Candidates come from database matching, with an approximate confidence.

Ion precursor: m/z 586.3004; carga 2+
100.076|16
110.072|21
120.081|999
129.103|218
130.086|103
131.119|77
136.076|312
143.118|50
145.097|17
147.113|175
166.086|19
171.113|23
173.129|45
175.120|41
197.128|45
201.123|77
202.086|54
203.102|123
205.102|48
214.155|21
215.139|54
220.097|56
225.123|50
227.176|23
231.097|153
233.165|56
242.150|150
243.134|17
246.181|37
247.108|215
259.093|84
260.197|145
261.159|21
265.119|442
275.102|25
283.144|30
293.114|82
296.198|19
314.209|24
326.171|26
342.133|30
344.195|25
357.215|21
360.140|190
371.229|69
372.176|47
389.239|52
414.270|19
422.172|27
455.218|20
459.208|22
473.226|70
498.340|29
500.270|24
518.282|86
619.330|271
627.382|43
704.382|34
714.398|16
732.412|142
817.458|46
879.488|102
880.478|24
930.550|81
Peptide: EYFLTEELK
Estimated confidence: near certain, 99%
PTMs: none | Formula: C55H82N10O18 | Calculated monoisotopic mass: 1170.5809 Da | Error: +4.6 ppm | Share of listed intensity explained: 74% | Bond coverage: 7 of 8 | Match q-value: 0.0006 | Order not fixed by the main ion series: E1-Y2
Assigned peaks: y1 at 147.113, y2 at 260.197, y3 at 389.239, y4 at 518.282, y5 at 619.330, y6 at 732.412, y7 at 879.488, b2 at 293.114, y1-18 at 129.103, y1-17 at 130.086, y3-18 at 371.229, y4-18 at 500.270, y6-18 at 714.398, b2-18 at 275.102, b3-18 at 422.172, a2 at 265.119, internal-LT-18 at 197.128, internal-TE-28 at 203.102, internal-LT at 215.139, internal-EL-18 at 225.123, internal-TE at 231.097, internal-FL-28 at 233.165, internal-EL at 243.134, internal-EE at 259.093, internal-FL at 261.159, internal-TEE at 360.140, internal-EEL at 372.176, internal-LTEE at 473.226, immonium F at 120.081, immonium Y at 136.076

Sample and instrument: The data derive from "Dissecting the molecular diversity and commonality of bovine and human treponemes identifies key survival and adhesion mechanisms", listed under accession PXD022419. Protease for the digest: trypsin. The experiment used Q Exactive as its mass spectrometer.